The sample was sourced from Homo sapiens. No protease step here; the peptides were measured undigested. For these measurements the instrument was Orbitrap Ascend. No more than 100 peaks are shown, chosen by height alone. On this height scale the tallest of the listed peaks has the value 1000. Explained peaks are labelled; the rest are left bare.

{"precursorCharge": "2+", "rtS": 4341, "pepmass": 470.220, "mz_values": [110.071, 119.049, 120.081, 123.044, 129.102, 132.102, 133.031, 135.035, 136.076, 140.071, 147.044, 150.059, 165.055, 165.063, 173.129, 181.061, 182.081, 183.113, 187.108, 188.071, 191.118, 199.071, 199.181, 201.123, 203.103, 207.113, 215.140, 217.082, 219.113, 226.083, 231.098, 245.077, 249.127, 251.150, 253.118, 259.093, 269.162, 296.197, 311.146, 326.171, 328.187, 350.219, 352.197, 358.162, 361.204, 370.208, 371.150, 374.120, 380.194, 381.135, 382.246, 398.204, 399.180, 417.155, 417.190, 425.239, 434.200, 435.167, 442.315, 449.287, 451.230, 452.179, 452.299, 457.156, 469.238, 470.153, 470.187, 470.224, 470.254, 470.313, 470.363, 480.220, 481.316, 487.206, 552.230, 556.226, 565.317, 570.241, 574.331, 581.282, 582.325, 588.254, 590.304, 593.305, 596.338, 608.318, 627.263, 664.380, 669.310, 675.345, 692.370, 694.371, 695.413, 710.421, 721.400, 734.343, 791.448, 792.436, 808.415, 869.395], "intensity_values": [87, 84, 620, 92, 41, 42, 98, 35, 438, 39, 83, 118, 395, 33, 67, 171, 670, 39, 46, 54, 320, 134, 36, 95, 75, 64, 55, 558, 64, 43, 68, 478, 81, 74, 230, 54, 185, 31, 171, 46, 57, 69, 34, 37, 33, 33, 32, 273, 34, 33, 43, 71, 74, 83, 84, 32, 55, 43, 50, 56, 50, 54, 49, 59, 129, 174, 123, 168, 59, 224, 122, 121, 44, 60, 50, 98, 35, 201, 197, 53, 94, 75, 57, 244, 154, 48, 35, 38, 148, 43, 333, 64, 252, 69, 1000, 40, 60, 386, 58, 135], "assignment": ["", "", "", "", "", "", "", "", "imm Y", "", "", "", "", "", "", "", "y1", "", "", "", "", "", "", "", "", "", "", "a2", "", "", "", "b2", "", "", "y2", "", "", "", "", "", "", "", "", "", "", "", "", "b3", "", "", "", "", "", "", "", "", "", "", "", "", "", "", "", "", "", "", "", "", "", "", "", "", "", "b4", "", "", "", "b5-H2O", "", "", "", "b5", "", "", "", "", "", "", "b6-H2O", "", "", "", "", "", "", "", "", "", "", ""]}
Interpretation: DEELTVAY (0.99)
Mods: none; Elemental formula: C41H62N8O17; Calculated mass: 938.4233 Da; Intensity explained: 25%; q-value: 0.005; Taxon: Homo sapiens; Precursor neutral mass: 938.425 Da; Order not fixed by the main ion series: D1-E2